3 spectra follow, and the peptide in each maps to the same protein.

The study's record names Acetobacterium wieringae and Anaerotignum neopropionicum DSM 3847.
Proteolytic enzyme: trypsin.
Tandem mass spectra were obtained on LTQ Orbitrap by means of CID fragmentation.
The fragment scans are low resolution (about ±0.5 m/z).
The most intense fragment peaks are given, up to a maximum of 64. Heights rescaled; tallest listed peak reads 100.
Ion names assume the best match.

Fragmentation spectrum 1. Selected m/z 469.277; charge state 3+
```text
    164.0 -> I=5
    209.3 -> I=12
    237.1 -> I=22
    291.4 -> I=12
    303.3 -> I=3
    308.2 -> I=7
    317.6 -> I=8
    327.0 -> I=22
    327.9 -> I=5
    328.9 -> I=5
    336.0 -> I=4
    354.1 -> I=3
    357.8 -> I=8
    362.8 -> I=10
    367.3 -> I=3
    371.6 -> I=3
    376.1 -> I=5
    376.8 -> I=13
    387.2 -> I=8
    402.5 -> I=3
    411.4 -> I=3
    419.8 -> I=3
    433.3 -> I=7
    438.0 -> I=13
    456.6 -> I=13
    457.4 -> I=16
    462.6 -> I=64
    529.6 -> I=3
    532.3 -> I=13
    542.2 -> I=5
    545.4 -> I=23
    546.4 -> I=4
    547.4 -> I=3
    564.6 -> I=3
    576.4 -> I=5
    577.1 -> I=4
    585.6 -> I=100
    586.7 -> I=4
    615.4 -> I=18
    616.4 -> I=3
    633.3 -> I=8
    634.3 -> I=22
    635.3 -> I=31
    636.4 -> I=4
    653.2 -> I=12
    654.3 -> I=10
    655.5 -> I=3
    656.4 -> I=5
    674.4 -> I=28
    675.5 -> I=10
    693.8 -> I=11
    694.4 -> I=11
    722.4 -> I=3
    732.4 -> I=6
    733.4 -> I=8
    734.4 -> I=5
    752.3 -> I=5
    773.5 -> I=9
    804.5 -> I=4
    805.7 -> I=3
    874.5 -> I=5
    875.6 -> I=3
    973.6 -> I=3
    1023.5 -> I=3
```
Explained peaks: 209.3 -> a2 | 237.1 -> b2 | 317.6 -> b6 2+ | 387.2 -> y7 2+ | 433.3 -> b4 | 438.0 -> y8 2+ | 532.3 -> b5 | 545.4 -> y5 | 546.4 -> y5 isotope | 585.6 -> y11 2+ | 615.4 -> b6-H2O | 616.4 -> b6-H2O isotope | 633.3 -> b6 | 635.3 -> y12 2+ | 674.4 -> y6 | 675.5 -> y6 isotope | 732.4 -> b7 | 773.5 -> y7 | 874.5 -> y8 | 875.6 -> y8 isotope | 973.6 -> y9
What it could be:
  HVPVVTVEGNKVK | high

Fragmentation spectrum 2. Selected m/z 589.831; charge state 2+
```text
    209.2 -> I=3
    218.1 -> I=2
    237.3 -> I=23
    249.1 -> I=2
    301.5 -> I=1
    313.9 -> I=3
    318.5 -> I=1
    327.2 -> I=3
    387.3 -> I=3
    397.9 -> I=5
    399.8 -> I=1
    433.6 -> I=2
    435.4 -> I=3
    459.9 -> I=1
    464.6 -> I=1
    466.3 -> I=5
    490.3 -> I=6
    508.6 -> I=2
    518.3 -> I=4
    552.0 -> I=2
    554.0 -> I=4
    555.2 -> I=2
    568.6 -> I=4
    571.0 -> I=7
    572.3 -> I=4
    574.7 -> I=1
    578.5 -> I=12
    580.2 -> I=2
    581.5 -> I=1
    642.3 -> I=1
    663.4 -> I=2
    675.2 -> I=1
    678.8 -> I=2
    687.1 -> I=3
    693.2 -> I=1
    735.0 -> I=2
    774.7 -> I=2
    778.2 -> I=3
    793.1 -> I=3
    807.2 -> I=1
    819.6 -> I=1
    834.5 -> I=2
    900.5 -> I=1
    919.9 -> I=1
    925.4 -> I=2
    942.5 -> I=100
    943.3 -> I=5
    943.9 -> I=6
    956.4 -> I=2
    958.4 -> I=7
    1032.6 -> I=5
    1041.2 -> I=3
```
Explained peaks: 209.2 -> a2 | 237.3 -> b2 | 925.4 -> y9-NH3 | 942.5 -> y9 | 943.3 -> y9 isotope | 1032.6 -> b10
What it could be:
  HVPVVTVEGNK | fairly high

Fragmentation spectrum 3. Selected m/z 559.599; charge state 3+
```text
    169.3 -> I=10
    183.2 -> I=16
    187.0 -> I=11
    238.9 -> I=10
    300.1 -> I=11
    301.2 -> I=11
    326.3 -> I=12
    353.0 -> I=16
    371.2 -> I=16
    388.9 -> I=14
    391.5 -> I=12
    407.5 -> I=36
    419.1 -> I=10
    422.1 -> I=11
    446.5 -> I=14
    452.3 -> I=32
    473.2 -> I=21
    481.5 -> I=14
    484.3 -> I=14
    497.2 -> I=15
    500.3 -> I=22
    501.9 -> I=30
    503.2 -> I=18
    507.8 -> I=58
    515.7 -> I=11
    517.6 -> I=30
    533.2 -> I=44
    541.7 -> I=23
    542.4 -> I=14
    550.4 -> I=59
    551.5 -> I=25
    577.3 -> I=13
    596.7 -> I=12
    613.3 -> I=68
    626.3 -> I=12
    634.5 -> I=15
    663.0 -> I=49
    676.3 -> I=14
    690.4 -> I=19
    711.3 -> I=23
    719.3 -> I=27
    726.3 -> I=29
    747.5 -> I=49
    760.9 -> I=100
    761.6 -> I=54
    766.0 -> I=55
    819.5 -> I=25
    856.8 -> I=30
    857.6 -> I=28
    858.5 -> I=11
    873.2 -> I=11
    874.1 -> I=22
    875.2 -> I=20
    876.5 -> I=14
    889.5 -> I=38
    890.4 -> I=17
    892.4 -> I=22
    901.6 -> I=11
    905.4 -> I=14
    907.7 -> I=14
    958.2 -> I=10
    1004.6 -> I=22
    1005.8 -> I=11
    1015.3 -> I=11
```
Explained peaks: 353.0 -> b4 | 371.2 -> y3-H2O | 452.3 -> b5 | 500.3 -> y4-NH3 | 533.2 -> y9 2+ | 613.3 -> y10 2+ | 663.0 -> y11 2+ | 719.3 -> y6 | 760.9 -> y13 2+ | 766.0 -> b14 2+ | 905.4 -> y8 | 958.2 -> b9
What it could be:
  GVPVVC(+57.02)C(+57.02)GEAMQELK | high

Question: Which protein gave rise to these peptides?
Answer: Desulfoferrodoxin (dfx_1, A0A136WI22, Anaerotignum neopropionicum).

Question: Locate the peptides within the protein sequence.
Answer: GVPVVCCGEAMQELK (22-36), HVPVVTVEGNK (47-57), HVPVVTVEGNKVK (47-59).

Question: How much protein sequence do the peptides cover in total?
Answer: Sequence coverage is 22% (28 of 126 residues).